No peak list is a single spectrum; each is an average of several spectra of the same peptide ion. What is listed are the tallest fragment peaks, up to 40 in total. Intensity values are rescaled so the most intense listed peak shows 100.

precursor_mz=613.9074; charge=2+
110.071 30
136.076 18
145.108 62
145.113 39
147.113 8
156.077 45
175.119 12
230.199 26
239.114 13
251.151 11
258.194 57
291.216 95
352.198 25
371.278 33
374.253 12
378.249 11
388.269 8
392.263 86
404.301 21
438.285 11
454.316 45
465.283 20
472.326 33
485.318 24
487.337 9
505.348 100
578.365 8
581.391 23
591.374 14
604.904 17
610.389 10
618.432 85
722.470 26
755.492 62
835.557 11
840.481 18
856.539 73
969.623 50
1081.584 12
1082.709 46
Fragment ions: y1 291.22 | y2 392.26 | y3 505.35 | y4 618.43 | y5 755.49 | y5 2+ 378.25 | y6 856.54 | y7 969.62 | y7 2+ 485.32 | b1 258.19 | b2 371.28 | b3 472.33 | b5 722.47 | b6 835.56 | y2-H2O 374.25 | y3-H2O 487.34 | b3-H2O 454.32 | b4-H2O 591.37 | a1 230.20 | parent-H2O 2+ 604.90 | TH internal 239.11 | HL internal 251.15 | ITH internal 352.20 | ITHL internal 465.28 | imm(H) 110.07 | tag ion 145.11
What it could be:
#1 (itraq4)-IITHLLTK(itraq4): confident, 99%
Modifications: an iTRAQ 4-plex tag on the N-terminus and an iTRAQ 4-plex tag on K8
Molecular formula: C52[13C]6H103N13[15N]2O13
Calculated monoisotopic mass: 1225.8002 Da
Intensity explained: 79%

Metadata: Sampled organism(s): Plasmodium falciparum. Note that fragmentation was by HCD.